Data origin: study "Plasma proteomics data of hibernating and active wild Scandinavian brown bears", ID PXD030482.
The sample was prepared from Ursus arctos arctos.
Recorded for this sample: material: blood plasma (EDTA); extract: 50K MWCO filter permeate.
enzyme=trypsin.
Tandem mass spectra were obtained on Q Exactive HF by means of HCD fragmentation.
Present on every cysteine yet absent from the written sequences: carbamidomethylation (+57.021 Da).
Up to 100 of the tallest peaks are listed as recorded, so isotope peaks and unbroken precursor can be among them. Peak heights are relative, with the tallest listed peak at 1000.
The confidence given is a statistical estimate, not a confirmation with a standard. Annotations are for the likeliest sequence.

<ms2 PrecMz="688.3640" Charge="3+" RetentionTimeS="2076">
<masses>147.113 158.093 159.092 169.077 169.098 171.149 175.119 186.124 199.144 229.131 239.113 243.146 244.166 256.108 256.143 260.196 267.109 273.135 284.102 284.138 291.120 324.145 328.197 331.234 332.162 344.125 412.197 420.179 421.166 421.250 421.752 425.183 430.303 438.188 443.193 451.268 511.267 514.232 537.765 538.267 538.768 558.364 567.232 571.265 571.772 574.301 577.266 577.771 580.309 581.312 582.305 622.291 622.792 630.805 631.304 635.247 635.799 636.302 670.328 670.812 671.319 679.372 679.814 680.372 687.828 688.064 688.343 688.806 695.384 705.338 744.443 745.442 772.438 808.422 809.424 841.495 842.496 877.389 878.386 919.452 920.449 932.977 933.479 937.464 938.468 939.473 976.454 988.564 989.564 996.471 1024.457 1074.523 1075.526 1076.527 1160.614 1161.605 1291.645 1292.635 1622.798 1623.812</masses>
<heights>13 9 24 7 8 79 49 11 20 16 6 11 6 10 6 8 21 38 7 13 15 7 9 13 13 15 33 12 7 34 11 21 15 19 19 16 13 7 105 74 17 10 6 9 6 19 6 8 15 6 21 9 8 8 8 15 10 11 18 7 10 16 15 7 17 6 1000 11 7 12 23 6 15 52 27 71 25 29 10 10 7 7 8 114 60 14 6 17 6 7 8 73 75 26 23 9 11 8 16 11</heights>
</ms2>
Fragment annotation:
147.113	y1
159.092	Imm-W
171.149	a2
199.144	b2
243.146	int GGK
260.196	y2
331.234	y3
332.162	int PAY
412.197	int PWQ
421.250	y7²⁺
421.752	y7²⁺+i
430.303	y4
511.267	int PWQV
558.364	y5
582.305	int PWQVA
635.247	int PAYMGD
695.384	int PWQVAI
744.443	y6
745.442	y6+i
772.438	b8
841.495	y7
842.496	y7+i
932.977	y17²⁺
933.479	y17²⁺+i
988.564	y8
989.564	y8+i
1075.526	b11
1076.527	b11+i
1160.614	y10
1291.645	y11
1622.798	y14
1623.812	y14+i
Assignment: VVGGKPAYMGDFPWQVAIK
Estimated probability: 0.99
Monoisotopic mass: 2062.0710 Da | Precursor mass error: -0.4 ppm | Backbone bonds with an ion: 12 of 18 | Neutral mass: 2062.070 Da | Residues the ladder does not order: G3-K5, P6-Y8, G10-D11
Further peaks fit a co-eluting peptide: NWHEEVELYR, 2+, precursor 687.83. Ions: y1 175.119, b3 438.188, y3 451.268, b4 567.232, y4 580.309, y6 808.422, y7 937.464, y8 1074.523